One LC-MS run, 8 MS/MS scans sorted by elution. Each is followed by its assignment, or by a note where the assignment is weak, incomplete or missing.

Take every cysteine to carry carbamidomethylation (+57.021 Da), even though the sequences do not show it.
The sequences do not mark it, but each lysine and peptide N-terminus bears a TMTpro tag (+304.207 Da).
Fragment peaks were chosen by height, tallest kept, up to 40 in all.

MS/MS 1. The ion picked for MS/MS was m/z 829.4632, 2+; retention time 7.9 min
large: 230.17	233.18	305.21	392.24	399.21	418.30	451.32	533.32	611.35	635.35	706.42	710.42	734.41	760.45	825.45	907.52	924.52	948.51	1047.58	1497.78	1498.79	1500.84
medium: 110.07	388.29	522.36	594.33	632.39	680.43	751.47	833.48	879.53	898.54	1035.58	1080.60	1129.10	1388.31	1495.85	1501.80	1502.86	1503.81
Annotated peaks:
y1 +K	451.32
y3 +MQ	710.42
b1 +S	392.24
b6	948.51
cleaved tag	305.21
Best match: SSSPREMQK
Est. probability: 0.30
Other possibilities: SEGEIARCK (confidence 0.20)

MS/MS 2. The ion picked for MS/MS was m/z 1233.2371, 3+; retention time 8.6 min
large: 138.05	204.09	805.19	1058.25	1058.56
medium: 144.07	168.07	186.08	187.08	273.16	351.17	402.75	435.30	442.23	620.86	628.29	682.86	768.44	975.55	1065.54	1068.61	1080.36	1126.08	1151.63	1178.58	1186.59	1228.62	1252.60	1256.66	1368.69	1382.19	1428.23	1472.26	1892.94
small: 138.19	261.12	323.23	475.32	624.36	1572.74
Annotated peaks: -
Best match: none found

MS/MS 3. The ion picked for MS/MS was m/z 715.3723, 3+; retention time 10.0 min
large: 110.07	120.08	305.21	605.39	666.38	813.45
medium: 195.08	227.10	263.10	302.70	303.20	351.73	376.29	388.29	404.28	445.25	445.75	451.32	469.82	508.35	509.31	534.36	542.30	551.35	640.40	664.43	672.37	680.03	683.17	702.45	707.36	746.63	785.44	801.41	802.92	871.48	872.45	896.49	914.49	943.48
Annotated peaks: -
Best match: none found

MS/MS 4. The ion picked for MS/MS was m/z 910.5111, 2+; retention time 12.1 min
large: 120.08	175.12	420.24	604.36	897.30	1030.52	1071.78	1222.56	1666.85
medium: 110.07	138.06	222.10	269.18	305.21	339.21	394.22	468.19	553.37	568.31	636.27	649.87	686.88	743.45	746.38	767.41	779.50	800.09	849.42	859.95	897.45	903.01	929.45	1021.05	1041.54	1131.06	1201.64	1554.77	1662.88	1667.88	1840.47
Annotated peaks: -
Best match: unidentified

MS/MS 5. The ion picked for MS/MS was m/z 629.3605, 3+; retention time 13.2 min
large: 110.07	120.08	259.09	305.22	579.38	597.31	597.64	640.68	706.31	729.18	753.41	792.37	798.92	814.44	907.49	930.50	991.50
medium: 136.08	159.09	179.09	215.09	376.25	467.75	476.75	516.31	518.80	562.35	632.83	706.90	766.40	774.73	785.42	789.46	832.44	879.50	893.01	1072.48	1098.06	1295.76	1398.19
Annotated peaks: -
Best match: unknown

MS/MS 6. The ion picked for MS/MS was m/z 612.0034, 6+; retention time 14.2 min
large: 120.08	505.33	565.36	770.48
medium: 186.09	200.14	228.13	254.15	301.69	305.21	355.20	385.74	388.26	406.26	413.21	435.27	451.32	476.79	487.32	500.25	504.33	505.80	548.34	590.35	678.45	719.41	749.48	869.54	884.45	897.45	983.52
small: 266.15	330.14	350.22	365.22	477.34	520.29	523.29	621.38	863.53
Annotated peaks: -
Best match: no reliable match

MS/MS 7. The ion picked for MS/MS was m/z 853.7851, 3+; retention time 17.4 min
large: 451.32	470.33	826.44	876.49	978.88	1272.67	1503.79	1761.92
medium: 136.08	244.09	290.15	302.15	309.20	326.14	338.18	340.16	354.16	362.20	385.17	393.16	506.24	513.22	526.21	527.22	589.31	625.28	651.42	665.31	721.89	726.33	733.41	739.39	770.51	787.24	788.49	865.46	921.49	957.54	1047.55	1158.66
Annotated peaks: -
Best match: not identified

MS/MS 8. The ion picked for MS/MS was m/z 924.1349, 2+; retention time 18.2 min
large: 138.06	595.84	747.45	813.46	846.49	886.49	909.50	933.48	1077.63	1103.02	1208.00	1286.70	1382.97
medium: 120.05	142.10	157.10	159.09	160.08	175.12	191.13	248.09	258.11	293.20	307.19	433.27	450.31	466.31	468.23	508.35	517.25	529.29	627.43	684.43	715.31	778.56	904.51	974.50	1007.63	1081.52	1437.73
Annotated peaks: -
Best match: unidentified

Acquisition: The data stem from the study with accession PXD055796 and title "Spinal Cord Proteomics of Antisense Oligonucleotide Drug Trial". Biological source: Homo sapiens. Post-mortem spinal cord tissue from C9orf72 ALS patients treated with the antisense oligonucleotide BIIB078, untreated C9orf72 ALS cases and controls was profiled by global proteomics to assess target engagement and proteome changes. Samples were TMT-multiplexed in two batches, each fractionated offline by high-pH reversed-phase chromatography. Sample details: run type: fraction series; material: spinal cord tissue; extract: high-pH reversed-phase peptide fraction; fraction: 06. For digestion, trypsin was used. Acquired on Orbitrap Astral with HCD.